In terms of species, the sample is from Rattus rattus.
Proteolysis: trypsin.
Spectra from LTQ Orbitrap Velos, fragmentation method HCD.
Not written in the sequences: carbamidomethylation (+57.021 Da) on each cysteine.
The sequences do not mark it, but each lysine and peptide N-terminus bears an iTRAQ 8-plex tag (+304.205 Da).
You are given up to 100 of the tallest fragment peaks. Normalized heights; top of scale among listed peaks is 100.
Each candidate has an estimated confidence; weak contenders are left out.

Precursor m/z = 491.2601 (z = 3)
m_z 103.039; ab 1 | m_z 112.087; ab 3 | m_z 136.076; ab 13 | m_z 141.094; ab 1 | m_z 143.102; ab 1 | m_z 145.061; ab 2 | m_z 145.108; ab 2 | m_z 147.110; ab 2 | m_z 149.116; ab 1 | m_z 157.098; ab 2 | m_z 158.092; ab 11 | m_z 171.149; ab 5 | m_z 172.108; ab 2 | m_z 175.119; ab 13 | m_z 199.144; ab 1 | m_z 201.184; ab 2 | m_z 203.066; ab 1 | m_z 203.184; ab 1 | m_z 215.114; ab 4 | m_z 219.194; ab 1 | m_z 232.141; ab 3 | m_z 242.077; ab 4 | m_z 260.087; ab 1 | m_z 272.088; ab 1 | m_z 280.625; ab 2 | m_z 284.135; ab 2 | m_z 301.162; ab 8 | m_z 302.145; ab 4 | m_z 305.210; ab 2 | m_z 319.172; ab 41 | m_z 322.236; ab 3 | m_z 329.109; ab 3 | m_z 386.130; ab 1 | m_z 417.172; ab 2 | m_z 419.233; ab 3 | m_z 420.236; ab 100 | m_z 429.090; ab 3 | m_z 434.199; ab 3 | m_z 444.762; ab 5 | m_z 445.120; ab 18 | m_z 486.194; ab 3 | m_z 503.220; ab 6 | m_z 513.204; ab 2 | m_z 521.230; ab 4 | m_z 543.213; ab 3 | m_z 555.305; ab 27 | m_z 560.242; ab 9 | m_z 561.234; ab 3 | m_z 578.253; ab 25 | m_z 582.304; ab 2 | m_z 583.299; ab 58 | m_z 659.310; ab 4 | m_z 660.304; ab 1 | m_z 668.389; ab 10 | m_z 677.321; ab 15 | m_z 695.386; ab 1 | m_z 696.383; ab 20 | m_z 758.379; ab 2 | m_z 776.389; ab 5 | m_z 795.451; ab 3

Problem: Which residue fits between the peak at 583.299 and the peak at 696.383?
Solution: The spacing comes out at 113.084. That corresponds to leucine or isoleucine (L/I), residue mass 113.084.

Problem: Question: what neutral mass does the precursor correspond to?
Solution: It is 1470.758 Da, since (m/z − 1.00728) × 3 gives that value.

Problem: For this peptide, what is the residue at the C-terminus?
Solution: R (arginine).

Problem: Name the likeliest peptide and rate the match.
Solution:
- DYIVVGSDSGR (99%)

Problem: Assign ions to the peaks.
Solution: {"Imm-R-NH3": 112.087, "Imm-Y": 136.076, "int(GS)": 145.061, "int(VG)": 157.098, "y1-NH3": 158.092, "int(VV-CO)": 171.149, "y1": 175.119, "int(VV)": 199.144, "int(SD)": 203.066, "y2-NH3": 215.114, "y2": 232.141, "int(GSD-H2O)": 242.077, "int(GSD)": 260.087, "y6-H2O(2+)": 280.625, "y3-H2O": 301.162, "y3-NH3": 302.145, "whole tag": 305.210, "y3": 319.172, "y4-NH3": 417.172, "b1": 420.236, "y4": 434.199, "y5-H2O": 503.220, "y5": 521.230, "a2": 555.305, "y6-H2O": 560.242, "y6": 578.253, "b2": 583.299, "y7-H2O": 659.310, "y7-H2O+i": 660.304, "a3": 668.389, "y7": 677.321, "b3": 696.383, "y8-H2O": 758.379, "y8": 776.389, "b4": 795.451}

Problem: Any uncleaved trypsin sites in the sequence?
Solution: Zero missed sites.